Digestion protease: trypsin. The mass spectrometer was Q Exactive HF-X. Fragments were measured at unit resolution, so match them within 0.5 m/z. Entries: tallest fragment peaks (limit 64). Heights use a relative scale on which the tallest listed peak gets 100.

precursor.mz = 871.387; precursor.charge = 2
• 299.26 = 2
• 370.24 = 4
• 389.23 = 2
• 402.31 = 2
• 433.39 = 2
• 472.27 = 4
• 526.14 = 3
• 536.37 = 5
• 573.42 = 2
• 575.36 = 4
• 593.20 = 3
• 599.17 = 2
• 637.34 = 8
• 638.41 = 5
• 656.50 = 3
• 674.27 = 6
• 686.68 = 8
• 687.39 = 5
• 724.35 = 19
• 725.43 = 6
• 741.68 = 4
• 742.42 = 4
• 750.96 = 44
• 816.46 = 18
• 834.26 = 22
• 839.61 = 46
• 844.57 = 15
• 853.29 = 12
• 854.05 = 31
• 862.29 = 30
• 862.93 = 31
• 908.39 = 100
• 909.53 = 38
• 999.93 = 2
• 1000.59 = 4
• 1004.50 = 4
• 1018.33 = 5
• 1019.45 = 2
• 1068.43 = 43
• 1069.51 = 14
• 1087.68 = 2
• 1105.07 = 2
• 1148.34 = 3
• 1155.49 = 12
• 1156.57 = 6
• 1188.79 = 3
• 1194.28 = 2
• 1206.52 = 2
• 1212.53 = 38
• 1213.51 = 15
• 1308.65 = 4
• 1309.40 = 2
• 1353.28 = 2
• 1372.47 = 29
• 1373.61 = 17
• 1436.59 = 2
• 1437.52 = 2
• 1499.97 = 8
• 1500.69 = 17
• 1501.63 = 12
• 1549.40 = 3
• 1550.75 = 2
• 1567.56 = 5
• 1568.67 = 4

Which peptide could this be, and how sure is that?
LQGAC[Carbamidomethyl]GSC[Carbamidomethyl]PSSTM[Oxidation]TLR
How sure: confident

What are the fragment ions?
299.26 = b3+, 370.24 = b4+, 389.23 = y3+, 536.37 = y4+, 637.34 = y5+, 674.27 = b7+, 686.68 = y12++, 724.35 = y6+, 725.43 = y6+ 13C, 750.96 = y14++, 834.26 = b8+, 862.29 = prec-H2O++, 908.39 = y8+, 909.53 = y8+ 13C, 1018.33 = b10+, 1019.45 = b10+ 13C, 1068.43 = y9+, 1069.51 = y9+ 13C, 1155.49 = y10+, 1156.57 = y10+ 13C, 1206.52 = b12+, 1212.53 = y11+, 1213.51 = y11+ 13C, 1372.47 = y12+, 1373.61 = y12+ 13C, 1436.59 = b14-H2O+, 1437.52 = b14-NH3+, 1500.69 = y14+, 1501.63 = y14+ 13C, 1550.75 = b15-NH3+, 1567.56 = b15+, 1568.67 = b15+ 13C

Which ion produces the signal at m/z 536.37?
The ion y4+ accounts for m/z 536.37: the last 4 residues (MTLR), charge 1+.

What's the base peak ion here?
The peak at m/z 908.39 belongs to y8+, i.e. the last 8 residues (PSSTMTLR), charge 1+.

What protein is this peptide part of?
NifU family protein (L3556_11720, A0ABT6F160, Candidatus Synechococcus), residues 44 to 59.